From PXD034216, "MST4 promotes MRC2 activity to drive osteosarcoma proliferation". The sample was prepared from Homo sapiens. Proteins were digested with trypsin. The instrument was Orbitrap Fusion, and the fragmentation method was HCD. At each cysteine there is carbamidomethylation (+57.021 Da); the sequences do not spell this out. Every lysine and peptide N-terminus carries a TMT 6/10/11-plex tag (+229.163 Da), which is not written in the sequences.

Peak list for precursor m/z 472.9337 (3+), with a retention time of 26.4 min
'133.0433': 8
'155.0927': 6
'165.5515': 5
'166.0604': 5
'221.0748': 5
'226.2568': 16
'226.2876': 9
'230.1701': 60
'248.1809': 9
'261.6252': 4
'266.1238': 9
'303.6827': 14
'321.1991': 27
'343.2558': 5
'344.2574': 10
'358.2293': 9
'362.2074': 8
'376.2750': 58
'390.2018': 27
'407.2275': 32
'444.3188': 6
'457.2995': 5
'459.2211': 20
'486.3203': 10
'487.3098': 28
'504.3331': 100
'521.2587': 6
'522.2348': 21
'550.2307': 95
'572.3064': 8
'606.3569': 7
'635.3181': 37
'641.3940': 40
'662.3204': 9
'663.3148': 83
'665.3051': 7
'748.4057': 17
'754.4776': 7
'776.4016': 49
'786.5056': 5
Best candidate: CCLLHQK
P(correct): 0.99
Also possible: none found
Chemical formula: C55[13C]8H107N15[15N]2O15S2
Backbone bonds with an ion: 6 of 6
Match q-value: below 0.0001
Neutral mass: 1415.779 Da
Peaks accounted for:
'133.0433': 8 imm. C(cam)
'155.0927': 6 ?
'165.5515': 5 ?
'166.0604': 5 ?
'221.0748': 5 ?
'226.2568': 16 ?
'226.2876': 9 ?
'230.1701': 60 intact tag
'248.1809': 9 ?
'261.6252': 4 ?
'266.1238': 9 int(HQ)
'303.6827': 14 ?
'321.1991': 27 y3 2+
'343.2558': 5 ?
'344.2574': 10 ?
'358.2293': 9 ?
'362.2074': 8 a1
'376.2750': 58 y1
'390.2018': 27 b1
'407.2275': 32 ?
'444.3188': 6 ?
'457.2995': 5 ?
'459.2211': 20 ?
'486.3203': 10 y2-H2O
'487.3098': 28 y2-NH3
'504.3331': 100 y2
'521.2587': 6 b6 2+
'522.2348': 21 a2
'550.2307': 95 b2
'572.3064': 8 ?
'606.3569': 7 ?
'635.3181': 37 a3
'641.3940': 40 y3
'662.3204': 9 ?
'663.3148': 83 b3
'665.3051': 7 ?
'748.4057': 17 a4
'754.4776': 7 y4
'776.4016': 49 b4
'786.5056': 5 ?